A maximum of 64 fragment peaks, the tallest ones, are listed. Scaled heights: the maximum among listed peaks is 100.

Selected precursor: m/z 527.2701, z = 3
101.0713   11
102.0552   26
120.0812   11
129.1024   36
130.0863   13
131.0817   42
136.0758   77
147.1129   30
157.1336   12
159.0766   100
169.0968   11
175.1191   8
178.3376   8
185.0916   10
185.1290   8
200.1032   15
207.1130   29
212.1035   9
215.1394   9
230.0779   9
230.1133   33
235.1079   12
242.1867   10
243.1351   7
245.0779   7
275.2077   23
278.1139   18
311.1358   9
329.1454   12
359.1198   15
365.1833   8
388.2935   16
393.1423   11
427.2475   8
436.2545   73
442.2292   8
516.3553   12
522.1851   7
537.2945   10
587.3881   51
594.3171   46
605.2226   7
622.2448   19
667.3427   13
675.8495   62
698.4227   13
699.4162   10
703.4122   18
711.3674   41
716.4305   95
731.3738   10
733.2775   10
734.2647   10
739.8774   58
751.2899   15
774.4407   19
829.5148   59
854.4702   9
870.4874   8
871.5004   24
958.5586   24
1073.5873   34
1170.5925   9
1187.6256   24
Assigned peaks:
147.11 y1 +K
275.21 y2 +K
388.29 y3 +L
516.36 y4 +Q
587.39 y5 +A
716.43 y6 +E
829.51 y7 +I
958.56 y8 +E
1073.59 y9 +D
537.29 y9^2
1187.63 y10 +N
594.32 y10^2
675.85 y11^2 +Y
711.37 y12^2 +A
739.88 y13^2 +G
159.08 b2 +TG
230.11 b3 +A
622.24 b6 +YND
751.29 b7 +E
129.10 y1-H2O
130.09 y1-NH3
698.42 y6-H2O
1170.59 y10-NH3
212.10 b3-H2O
605.22 b6-NH3
733.28 b7-H2O
734.26 b7-NH3
131.08 a2
200.10 AQ internal
207.11 AY-CO internal
215.14 EI-CO internal
230.08 ND internal
235.11 AY internal
242.19 LK internal
243.14 EI internal
245.08 DE internal
278.11 YN internal
311.14 EAQ-H2O internal
329.15 EAQ internal
359.12 NDE internal
393.14 YND internal
442.23 IEAQ internal
522.19 YNDE internal
101.07 immonium Q
102.06 immonium E
136.08 immonium Y
Assignment: TGAYNDEIEAQLKK (confidence 99%)
Modified residues: none
Mass error: -0.3 ppm
Bond coverage: 13 of 13
Order not fixed by the main ion series: none

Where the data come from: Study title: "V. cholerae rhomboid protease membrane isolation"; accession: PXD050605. The sample was sourced from Vibrio cholerae O1 biovar El Tor str. N16961. Conditions of this sample: strain: N16961; material: membrane fraction; fraction: gel band 10. The protease used was trypsin. The mass spectrometer was Orbitrap Fusion Lumos.